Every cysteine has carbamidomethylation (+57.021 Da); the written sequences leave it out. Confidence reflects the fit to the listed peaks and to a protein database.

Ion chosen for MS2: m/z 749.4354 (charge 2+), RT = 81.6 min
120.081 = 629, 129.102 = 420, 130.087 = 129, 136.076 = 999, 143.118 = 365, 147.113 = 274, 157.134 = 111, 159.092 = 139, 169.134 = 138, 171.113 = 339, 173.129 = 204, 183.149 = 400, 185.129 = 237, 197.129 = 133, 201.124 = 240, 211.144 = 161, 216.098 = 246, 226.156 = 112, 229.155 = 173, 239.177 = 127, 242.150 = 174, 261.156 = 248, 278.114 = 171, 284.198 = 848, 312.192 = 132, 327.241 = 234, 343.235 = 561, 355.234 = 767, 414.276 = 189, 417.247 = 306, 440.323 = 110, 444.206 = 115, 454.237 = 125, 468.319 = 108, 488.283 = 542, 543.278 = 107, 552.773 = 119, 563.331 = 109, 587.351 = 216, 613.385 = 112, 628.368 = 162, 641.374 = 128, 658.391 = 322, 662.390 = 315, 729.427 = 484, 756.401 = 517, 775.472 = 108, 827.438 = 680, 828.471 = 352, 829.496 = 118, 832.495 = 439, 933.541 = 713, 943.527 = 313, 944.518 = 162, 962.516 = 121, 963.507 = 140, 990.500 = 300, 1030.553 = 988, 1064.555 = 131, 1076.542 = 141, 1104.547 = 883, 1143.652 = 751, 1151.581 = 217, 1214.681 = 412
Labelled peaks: 147.113: y1 | 261.156: y2 | 417.247: y4 | 488.283: y5 | 587.351: y6 | 658.391: y7 | 729.427: y8 | 943.527: y10 | 1030.553: y11 | 1143.652: y12 | 1214.681: y13 | 171.113: b2 | 284.198: b3 | 355.234: b4 | 468.319: b5 | 129.102: y1-H2O | 130.087: y1-NH3 | 143.118: a2 | 327.241: a4 | 440.323: a5 | 242.150: int. VAA
Sequence: GIIALSDVAAVAGVNK 99%
Modified residues: none | Molecular formula: C66H116N18O21 | Precursor mass error: +0.0 ppm | Cleavages seen: 12 of 15 | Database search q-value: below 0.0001 | Measured neutral mass: 1496.856 Da | Order not shown by the fragments: G1-I2, D7-V8, G13-V14
Probably co-isolated: VRTNIGNAYNPLTGIFTAPVK, 3+, precursor 749.41. Ions: 343.235: y3 | 641.374: b6 | 662.390: y6 | 775.472: y7 | 832.495: y8 | 933.541: y9

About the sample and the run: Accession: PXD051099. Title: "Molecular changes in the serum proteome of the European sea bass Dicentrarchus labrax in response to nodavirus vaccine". Biological source: Dicentrarchus labrax. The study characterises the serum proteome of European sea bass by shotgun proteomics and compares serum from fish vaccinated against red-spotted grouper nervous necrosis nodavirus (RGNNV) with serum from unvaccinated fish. Serum proteins run briefly into SDS-PAGE, excised as a single band, trypsin digested; peptides separated by reverse-phase nanoLC (Vanquish Neo) and analysed label-free on an Orbitrap Exploris 480. Experimental condition: material: blood serum. The protease here was trypsin. Spectrometer: Orbitrap Exploris 480.